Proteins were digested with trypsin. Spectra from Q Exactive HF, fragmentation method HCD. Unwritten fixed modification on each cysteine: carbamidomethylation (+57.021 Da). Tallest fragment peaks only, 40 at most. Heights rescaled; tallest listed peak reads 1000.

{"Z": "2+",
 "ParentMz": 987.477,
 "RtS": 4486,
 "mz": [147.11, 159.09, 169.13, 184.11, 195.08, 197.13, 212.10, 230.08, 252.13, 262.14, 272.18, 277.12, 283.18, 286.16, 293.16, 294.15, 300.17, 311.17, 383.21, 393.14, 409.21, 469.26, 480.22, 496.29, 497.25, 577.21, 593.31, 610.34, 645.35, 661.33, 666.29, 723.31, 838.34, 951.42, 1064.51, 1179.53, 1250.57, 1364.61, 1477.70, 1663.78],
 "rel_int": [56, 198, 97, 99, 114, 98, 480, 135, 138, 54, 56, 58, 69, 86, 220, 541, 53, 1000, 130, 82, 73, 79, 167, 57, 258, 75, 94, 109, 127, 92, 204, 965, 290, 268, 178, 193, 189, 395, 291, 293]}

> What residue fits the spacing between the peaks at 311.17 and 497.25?
The step is 186.08; tryptophan (W) has residue mass 186.08 and matches it.

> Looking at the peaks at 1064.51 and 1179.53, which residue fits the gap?
Here the gap is 115.02, a match for aspartate (D) with its residue mass of 115.03.

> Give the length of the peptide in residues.
It has 17 residues.

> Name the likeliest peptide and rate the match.
NPVWLNADILDGPCFDK [high, 99%]

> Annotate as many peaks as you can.
y1 147.11
Imm-W 159.09
internal PV-CO 169.13
a2 184.11
b2-NH3 195.08
internal PV 197.13
b2 212.10
y2 262.14
internal WL-CO 272.18
a3 283.18
internal VW 286.16
b3-H2O 293.16
b3-NH3 294.15
internal WL 300.17
b3 311.17
internal PVW 383.21
y3 409.21
a4 469.26
b4-NH3 480.22
internal PVWL 496.29
b4 497.25
b5-NH3 593.31
b5 610.34
y5 666.29
y6 723.31
y7 838.34
y8 951.42
y9 1064.51
y10 1179.53
y11 1250.57
y12 1364.61
y13 1477.70
y14 1663.78

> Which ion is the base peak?
The peak at m/z 311.17 comes from b3, that is, the first 3 residues (NPV), charge 1+.

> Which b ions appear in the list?
b2, b3, b4 and b5.